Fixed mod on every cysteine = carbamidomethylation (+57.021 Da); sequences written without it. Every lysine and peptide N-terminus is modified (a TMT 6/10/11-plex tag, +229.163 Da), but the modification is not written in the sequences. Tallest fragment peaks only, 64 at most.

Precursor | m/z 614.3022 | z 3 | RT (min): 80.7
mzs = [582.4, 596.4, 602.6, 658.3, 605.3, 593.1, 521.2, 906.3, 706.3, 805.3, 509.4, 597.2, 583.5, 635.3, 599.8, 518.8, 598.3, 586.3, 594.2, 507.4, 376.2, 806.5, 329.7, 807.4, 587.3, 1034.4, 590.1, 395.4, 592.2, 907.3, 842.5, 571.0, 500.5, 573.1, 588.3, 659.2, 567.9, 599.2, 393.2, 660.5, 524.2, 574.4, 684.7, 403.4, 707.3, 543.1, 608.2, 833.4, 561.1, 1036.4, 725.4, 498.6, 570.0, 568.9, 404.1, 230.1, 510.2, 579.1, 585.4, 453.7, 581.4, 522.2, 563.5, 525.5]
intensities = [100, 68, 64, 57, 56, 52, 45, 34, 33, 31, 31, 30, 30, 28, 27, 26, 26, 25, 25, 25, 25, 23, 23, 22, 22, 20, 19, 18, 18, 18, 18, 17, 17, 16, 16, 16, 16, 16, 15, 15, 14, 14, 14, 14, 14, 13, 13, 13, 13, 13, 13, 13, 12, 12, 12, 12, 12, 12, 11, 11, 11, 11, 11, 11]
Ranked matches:
1) YNQATQTFHQW[Dioxidation]R - 90%
Mods: dioxidation on W11; Elemental formula: C79[13C]4H118N23[15N]O24; Bond coverage: 7 of 11; Protein: Protein enabled homolog (Enah, Q03173); Species: Mus musculus; Precursor neutral mass: 1839.885 Da; Residues the ladder does not order: Y1-Q3, Q10-R12
Peak labels: y4++ = 329.7; y2-NH3+ = 376.2; y2+ or b1+ = 393.2; y6++ = 453.7; b7++ = 518.8; y3+ = 521.2; y3+ isotope = 522.2; b3+ = 635.3; y4+ = 658.3; y4+ isotope = 659.2; b4+ = 706.3; b4+ isotope = 707.3; y5+ = 805.3; y6+ = 906.3; y6+ isotope = 907.3; y7+ = 1034.4; b7+ = 1036.4

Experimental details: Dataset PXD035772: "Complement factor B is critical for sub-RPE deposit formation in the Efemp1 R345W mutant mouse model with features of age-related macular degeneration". Taxon: Mus musculus. Proteolysis was carried out with trypsin. Instrument used: Orbitrap Fusion Lumos. Fragmentation used: CID. Expect fragment mass errors of up to 0.5 m/z.